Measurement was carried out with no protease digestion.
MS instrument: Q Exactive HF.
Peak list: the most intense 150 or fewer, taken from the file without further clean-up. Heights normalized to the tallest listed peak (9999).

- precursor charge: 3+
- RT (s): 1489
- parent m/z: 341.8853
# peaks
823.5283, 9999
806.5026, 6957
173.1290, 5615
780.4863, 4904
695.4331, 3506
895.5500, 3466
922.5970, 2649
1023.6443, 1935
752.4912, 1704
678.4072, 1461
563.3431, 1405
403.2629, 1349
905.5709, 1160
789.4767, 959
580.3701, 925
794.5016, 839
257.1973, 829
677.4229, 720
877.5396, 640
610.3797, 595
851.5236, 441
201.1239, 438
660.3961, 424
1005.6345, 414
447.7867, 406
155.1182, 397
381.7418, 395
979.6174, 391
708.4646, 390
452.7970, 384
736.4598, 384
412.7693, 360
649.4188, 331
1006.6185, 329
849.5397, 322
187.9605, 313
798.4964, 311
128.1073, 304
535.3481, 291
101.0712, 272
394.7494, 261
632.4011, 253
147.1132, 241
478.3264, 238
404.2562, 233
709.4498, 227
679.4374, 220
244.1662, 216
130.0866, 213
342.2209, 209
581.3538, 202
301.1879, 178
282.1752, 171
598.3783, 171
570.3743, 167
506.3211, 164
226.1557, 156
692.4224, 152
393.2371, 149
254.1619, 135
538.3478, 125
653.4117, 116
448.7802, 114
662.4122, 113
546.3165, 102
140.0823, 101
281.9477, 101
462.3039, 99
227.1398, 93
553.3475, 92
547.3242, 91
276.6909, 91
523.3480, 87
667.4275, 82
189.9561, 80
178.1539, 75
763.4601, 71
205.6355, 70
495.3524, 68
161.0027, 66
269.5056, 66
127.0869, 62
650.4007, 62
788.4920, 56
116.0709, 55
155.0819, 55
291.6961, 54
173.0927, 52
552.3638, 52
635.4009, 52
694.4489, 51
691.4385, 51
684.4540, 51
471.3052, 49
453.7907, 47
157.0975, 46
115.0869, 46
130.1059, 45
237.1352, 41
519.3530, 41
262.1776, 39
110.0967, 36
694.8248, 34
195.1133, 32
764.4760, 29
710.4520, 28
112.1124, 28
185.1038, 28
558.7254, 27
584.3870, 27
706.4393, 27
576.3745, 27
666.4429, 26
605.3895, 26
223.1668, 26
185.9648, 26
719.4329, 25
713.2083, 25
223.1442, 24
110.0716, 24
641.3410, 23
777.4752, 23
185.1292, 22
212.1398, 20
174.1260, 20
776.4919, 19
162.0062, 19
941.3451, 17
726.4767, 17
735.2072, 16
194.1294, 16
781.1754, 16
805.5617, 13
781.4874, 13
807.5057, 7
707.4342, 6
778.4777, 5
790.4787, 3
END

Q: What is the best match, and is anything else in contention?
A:
1. TVPRRLGPK | 99%

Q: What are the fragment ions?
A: 823.5283 -> y(7); 806.5026 -> y(7)-NH3; 173.1290 -> a(2); 780.4863 -> b(7); 922.5970 -> y(8); 1023.6443 -> p; 752.4912 -> a(7); 905.5709 -> y(8)-NH3; 580.3701 -> PRRLG internal; 677.4229 -> PRRLGP internal; 877.5396 -> b(8); 610.3797 -> b(5); 201.1239 -> b(2); 381.7418 -> b(7)-H2O^2; 849.5397 -> a(8); 147.1132 -> y(1); 709.4498 -> y(6)-NH3; 244.1662 -> y(2); 130.0866 -> y(1)-NH3; 301.1879 -> y(3); 570.3743 -> y(5); 226.1557 -> y(2)-H2O; 254.1619 -> PR internal; 227.1398 -> y(2)-NH3; 553.3475 -> y(5)-NH3; 523.3480 -> PRRL internal; 763.4601 -> b(7)-NH3; 127.0869 -> GP-CO internal; 155.0819 -> GP internal; 710.4520 -> y(6)-NH3 iso1; 706.4393 -> b(6)-NH3; 726.4767 -> y(6); 781.4874 -> b(7) iso1; 807.5057 -> y(7)-NH3 iso1